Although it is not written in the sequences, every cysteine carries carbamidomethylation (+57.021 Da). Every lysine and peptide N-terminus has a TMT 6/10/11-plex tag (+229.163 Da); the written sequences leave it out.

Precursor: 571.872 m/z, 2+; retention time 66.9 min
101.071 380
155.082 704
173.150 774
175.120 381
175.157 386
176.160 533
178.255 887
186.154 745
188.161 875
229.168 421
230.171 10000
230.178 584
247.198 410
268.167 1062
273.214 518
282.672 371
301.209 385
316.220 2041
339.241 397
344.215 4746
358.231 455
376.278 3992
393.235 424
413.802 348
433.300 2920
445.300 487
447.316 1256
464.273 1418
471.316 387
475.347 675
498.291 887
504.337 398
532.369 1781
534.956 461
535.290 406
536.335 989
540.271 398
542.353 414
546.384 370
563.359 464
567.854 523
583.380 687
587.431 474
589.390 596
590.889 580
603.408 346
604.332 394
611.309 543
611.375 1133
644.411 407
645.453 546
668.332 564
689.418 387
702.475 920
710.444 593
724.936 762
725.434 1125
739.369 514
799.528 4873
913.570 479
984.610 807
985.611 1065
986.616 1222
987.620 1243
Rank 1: NPGLVGK (99%)
Modifications: only the fixed ones; Formula: C46[13C]8H93N11[15N]2O13; Monoisotopic mass: 1141.7225 Da; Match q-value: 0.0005; From protein: LPXTG-motif cell wall anchor domain protein (Dhaf_4303, B8FUN8); Residues: 232-238; Organism: Desulfitobacterium hafniense; Observed mass: 1141.729 Da
Fragment ions:
- 376.278: y1
- 433.300: y2
- 532.369: y3
- 645.453: y4
- 702.475: y5
- 799.528: y6
- 344.215: b1
- 498.291: b3
- 611.375: b4
- 710.444: b5
- 316.220: a1
- 583.380: a4
- 563.359: parent-17(2+)
- 268.167: internal PGL
- 230.171: whole tag

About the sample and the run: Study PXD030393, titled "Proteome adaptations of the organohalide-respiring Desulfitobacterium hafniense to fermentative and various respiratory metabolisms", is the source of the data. Sample organism: Desulfitobacterium hafniense DCB-2. Proteolysis: trypsin. The spectra come from Orbitrap Fusion Lumos, and fragmentation was by HCD.